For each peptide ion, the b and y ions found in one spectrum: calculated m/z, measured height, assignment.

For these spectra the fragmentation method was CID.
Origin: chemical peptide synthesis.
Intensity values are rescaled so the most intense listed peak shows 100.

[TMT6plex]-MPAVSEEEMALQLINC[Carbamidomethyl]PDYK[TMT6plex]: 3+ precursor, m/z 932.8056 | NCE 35
mz:361.211, i:1, annotation:b1; mz:376.276, i:40, annotation:y1; mz:458.263, i:6, annotation:b2; mz:513.250, i:3, annotation:y6^2+
mz:529.301, i:6, annotation:b3; mz:539.339, i:11, annotation:y2; mz:569.792, i:2, annotation:y7^2+; mz:626.334, i:6, annotation:y8^2+
mz:628.369, i:9, annotation:b4; mz:654.366, i:12, annotation:y3; mz:690.363, i:8, annotation:y9^2+; mz:715.401, i:7, annotation:b5
mz:746.905, i:10, annotation:y10^2+; mz:751.419, i:75, annotation:y4; mz:782.424, i:3, annotation:y11^2+; mz:844.444, i:21, annotation:b6
mz:847.944, i:11, annotation:y12^2+; mz:911.449, i:100, annotation:y5; mz:912.465, i:43, annotation:y13^2+; mz:973.486, i:2, annotation:b7
mz:976.987, i:7, annotation:y14^2+; mz:1025.492, i:46, annotation:y6; mz:1041.508, i:4, annotation:y15^2+; mz:1102.529, i:8, annotation:b8
mz:1138.576, i:17, annotation:y7; mz:1233.569, i:8, annotation:b9; mz:1251.661, i:16, annotation:y8; mz:1304.606, i:8, annotation:b10
mz:1417.690, i:12, annotation:b11; mz:1545.749, i:8, annotation:b12; mz:1658.833, i:2, annotation:b13; mz:1771.917, i:6, annotation:b14

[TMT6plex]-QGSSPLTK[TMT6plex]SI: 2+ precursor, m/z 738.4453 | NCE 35
mz:358.229, i:37, annotation:b1; mz:415.250, i:13, annotation:b2; mz:502.282, i:31, annotation:b3; mz:531.324, i:2, annotation:y8^2+
mz:576.392, i:23, annotation:y3; mz:589.314, i:49, annotation:b4; mz:629.382, i:100, annotation:b8^2+; mz:672.898, i:65, annotation:b9^2+
mz:677.440, i:32, annotation:y4; mz:686.367, i:1, annotation:b5; mz:790.524, i:5, annotation:y5; mz:799.451, i:22, annotation:b6
mz:887.576, i:90, annotation:y6; mz:900.499, i:20, annotation:b7; mz:974.608, i:32, annotation:y7; mz:1061.640, i:17, annotation:y8
mz:1118.662, i:75, annotation:y9

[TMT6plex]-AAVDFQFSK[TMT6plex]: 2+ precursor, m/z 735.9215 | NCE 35
mz:301.207, i:16, annotation:b1; mz:372.244, i:29, annotation:b2; mz:376.276, i:84, annotation:y1; mz:443.255, i:8, annotation:y5^2+
mz:463.308, i:22, annotation:y2; mz:471.313, i:24, annotation:b3; mz:550.303, i:1, annotation:y7^2+; mz:585.821, i:10, annotation:y8^2+
mz:586.340, i:100, annotation:b4; mz:610.376, i:22, annotation:y3; mz:861.467, i:20, annotation:b6; mz:885.503, i:82, annotation:y5
mz:1000.530, i:37, annotation:y6; mz:1008.535, i:12, annotation:b7; mz:1095.567, i:26, annotation:b8; mz:1099.599, i:18, annotation:y7
mz:1170.636, i:14, annotation:y8

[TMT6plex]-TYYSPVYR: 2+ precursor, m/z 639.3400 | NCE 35
mz:331.218, i:23, annotation:b1; mz:338.182, i:5, annotation:y2; mz:437.251, i:1, annotation:y3; mz:474.235, i:2, annotation:y7^2+
mz:494.281, i:21, annotation:b2; mz:534.303, i:16, annotation:y4; mz:621.336, i:35, annotation:y5; mz:657.345, i:21, annotation:b3
mz:744.377, i:54, annotation:b4; mz:784.399, i:38, annotation:y6; mz:841.429, i:2, annotation:b5; mz:940.498, i:100, annotation:b6
mz:947.462, i:63, annotation:y7; mz:1103.561, i:48, annotation:b7

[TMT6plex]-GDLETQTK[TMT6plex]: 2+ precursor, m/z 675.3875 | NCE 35
mz:287.192, i:7, annotation:b1; mz:376.276, i:30, annotation:y1; mz:402.219, i:91, annotation:b2; mz:474.782, i:2, annotation:y6^2+
mz:477.323, i:31, annotation:y2; mz:515.303, i:23, annotation:b3; mz:532.295, i:2, annotation:y7^2+; mz:605.382, i:17, annotation:y3
mz:644.345, i:100, annotation:b4; mz:706.430, i:62, annotation:y4; mz:745.393, i:16, annotation:b5; mz:835.472, i:28, annotation:y5
mz:873.452, i:24, annotation:b6; mz:948.556, i:82, annotation:y6; mz:974.499, i:16, annotation:b7; mz:1063.583, i:8, annotation:y7

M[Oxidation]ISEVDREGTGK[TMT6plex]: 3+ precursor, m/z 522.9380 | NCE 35
mz:261.127, i:12, annotation:b2; mz:267.676, i:2, annotation:y3^2+; mz:348.159, i:3, annotation:b3; mz:376.276, i:3, annotation:y1
mz:433.297, i:11, annotation:y2; mz:438.759, i:3, annotation:y6^2+; mz:477.201, i:4, annotation:b4; mz:488.724, i:6, annotation:b8^2+
mz:496.272, i:17, annotation:y7^2+; mz:534.345, i:2, annotation:y3; mz:545.806, i:13, annotation:y8^2+; mz:567.758, i:9, annotation:b10^2+
mz:576.270, i:4, annotation:b5; mz:591.366, i:2, annotation:y4; mz:596.269, i:1, annotation:b11^2+; mz:610.328, i:11, annotation:y9^2+
mz:653.844, i:100, annotation:y10^2+; mz:710.386, i:3, annotation:y11^2+; mz:720.409, i:1, annotation:y5